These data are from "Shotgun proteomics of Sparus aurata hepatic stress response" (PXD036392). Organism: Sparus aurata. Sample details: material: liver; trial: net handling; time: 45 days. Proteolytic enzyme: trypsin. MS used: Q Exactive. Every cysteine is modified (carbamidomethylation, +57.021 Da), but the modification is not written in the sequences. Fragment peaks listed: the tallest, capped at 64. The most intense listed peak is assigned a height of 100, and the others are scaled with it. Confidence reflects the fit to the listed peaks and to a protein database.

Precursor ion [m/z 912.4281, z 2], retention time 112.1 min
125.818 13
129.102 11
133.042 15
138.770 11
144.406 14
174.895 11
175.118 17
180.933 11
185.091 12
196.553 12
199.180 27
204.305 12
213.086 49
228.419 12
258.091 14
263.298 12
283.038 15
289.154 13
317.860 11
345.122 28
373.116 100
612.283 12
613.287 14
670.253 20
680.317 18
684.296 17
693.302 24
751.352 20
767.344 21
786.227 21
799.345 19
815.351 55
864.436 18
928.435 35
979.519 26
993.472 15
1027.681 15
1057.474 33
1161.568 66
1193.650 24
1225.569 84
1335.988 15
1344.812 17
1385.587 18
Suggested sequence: LIPDCPAELAMM(ox)YQR
ID confidence: low
Close rivals: LIPDCPAELAM(ox)MYQR, low
Neutral mass: 1822.842 Da
Ion assignments for the first candidate: 133.042 imm. C(cam), 175.118 y1, 199.180 a2, 373.116 internal PDC, 670.253 internal PDCPAE, 680.317 y5-64, 684.296 y11-18^2+, 693.302 y11^2+, 751.352 y6-64, 767.344 y13-64^2+, 799.345 y13^2+, 815.351 y6, 864.436 y7-64, 928.435 y7, 1057.474 y8, 1161.568 y10-64, 1225.569 y10, 1385.587 y11